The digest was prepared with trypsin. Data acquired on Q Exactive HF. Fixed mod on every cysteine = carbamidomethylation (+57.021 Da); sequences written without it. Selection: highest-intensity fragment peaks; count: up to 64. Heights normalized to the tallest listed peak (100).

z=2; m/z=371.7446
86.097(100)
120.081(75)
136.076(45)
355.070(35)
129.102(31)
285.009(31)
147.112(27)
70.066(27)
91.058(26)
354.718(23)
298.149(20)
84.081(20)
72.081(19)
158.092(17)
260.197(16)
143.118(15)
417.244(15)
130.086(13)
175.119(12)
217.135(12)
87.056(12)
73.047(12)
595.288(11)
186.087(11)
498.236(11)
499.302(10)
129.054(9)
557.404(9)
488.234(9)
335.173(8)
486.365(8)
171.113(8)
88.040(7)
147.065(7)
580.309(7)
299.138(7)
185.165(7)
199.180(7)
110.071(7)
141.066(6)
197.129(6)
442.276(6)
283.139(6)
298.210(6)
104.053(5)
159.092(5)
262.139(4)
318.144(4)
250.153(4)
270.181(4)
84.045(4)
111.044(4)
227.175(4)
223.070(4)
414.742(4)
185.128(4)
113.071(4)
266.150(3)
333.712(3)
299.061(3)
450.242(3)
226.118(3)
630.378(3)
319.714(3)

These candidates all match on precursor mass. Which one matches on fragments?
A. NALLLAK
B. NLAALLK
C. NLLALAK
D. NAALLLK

It is D, NAALLLK. The b and y ion matches total 3 for A, 2 for B, 1 for C and 5 for D.

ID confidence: high
Explained peaks: 84.081 imm K-NH3, 86.097 imm L/I, 87.056 a1, 129.102 y1-H2O, 130.086 y1-NH3, 147.112 y1, 158.092 a2, 186.087 b2, 260.197 y2, 298.210 internal ALL, 486.365 y4, 557.404 y5